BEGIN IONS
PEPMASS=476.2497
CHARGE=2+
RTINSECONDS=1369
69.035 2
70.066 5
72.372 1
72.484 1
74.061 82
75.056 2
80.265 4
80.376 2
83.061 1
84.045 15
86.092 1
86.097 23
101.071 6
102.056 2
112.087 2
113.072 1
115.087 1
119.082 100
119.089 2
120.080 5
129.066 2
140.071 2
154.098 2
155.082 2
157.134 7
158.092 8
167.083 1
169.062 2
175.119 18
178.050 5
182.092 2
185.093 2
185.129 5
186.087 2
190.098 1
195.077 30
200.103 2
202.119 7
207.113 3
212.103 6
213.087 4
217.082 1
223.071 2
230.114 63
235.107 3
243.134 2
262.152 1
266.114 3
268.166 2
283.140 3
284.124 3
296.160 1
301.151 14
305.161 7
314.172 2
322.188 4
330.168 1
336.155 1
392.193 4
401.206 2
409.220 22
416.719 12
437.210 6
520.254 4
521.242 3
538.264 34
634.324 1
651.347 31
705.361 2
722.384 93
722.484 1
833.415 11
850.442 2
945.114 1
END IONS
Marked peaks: a1 at 74.061; imm(E-H2O) at 84.045; imm(L/I) at 86.097; imm(Q) at 101.071; imm(E) at 102.056; imm(R-NH3) at 112.087; imm(F) at 120.080; internal-AI-CO at 157.134; y1-NH3 at 158.092; y1 at 175.119; internal-AI at 185.129; internal-QA at 200.103; a2 at 202.119; internal-SF-CO at 207.113; b2-H2O at 212.103; b2-NH3 at 213.087; internal-ES at 217.082; b2 at 230.114; internal-SF at 235.107; internal-IE at 243.134; b3-H2O at 283.140; b3-NH3 at 284.124; internal-AIE-H2O at 296.160; b3 at 301.151; y2-NH3 at 305.161; internal-AIE at 314.172; y2 at 322.188; internal-IES at 330.168; y3-NH3 at 392.193; internal-AIES at 401.206; y3 at 409.220; y7-H2O++ at 416.719; y4-H2O at 520.254; y4 at 538.264; y5-NH3 at 634.324; y5 at 651.347; y6-NH3 at 705.361; y6 at 722.384; y7-NH3 at 833.415; y7 at 850.442
First choice: TQAIESFR
Reliability: 99%
Modified residues: none
Calculated monoisotopic mass: 950.4821 Da
Measured neutral mass: 950.485 Da
Order not shown by the fragments: none

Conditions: Cleaved with trypsin. Fragmentation: HCD.